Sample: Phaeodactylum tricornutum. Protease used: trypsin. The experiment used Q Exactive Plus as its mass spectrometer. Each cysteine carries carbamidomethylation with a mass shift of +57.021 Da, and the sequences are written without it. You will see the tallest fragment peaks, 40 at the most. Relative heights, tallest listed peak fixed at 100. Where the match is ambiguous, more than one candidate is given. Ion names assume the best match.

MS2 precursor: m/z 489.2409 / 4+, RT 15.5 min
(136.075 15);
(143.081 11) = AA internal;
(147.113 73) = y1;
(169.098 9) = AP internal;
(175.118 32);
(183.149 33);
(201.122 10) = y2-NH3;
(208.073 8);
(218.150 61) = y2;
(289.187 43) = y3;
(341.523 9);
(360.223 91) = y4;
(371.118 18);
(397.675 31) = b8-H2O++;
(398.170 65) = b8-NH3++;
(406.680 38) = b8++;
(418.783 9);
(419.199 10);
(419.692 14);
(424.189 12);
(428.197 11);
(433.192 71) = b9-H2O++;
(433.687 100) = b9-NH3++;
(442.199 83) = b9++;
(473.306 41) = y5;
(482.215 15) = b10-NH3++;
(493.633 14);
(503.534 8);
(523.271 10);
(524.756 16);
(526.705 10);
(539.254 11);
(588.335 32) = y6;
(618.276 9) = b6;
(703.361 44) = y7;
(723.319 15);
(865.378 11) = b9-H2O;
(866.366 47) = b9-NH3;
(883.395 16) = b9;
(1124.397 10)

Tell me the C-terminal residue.
Lysine, i.e. K.

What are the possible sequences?
- QGHHSAHGAPLGTDDLAAAK 90%

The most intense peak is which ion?
That's b9-NH3++ at m/z 433.687, in other words the first 9 residues (QGHHSAHGA), charge 2+ after loss of ammonia.

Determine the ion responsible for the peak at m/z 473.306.
m/z 473.306 is y5: the last 5 residues (LAAAK), charge 1+.

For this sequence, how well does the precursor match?
The calculated value is m/z 489.2436, and the resulting error is -5.5 ppm.

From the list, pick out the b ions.
b6, b8 and b9.